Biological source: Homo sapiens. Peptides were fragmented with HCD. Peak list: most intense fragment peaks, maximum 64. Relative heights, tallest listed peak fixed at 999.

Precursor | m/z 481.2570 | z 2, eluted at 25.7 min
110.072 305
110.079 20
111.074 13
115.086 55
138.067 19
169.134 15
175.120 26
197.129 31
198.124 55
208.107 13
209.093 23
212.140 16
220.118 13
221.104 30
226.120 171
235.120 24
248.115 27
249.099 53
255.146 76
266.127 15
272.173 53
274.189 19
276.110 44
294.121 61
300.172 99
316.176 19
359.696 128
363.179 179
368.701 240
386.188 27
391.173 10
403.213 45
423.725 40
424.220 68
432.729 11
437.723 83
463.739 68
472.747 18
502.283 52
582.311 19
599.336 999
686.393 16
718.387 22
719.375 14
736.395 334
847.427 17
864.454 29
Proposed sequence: PQHPVMPR 0.99
Modified residues: none
Molecular formula: C42H68N14O10S
Mass error: +3.2 ppm
Source protein: Peptidoglycan recognition protein 3 (PGLYRP3, Q96LB9)
Residues: 168-175
Organism: Homo sapiens
Precursor neutral mass: 960.499 Da
Marked peaks:
y1	175.120
y2	272.173
y3	403.213
y4	502.283
y5	599.336
y5(2+)	300.172
y6	736.395
y6(2+)	368.701
y7	864.454
y7(2+)	432.729
b2	226.120
b3	363.179
y2-NH3	255.146
y3-NH3	386.188
y5-NH3	582.311
y6-NH3	719.375
y7-NH3	847.427
y7-NH3(2+)	424.220
b2-H2O	208.107
b2-NH3	209.093
a2	198.124
prec-NH3(2+)	472.747
internal-PV-CO	169.134
internal-PV	197.129
internal-HP	235.120
internal-QH	266.127
immonium H	110.072
immonium H iso1	111.074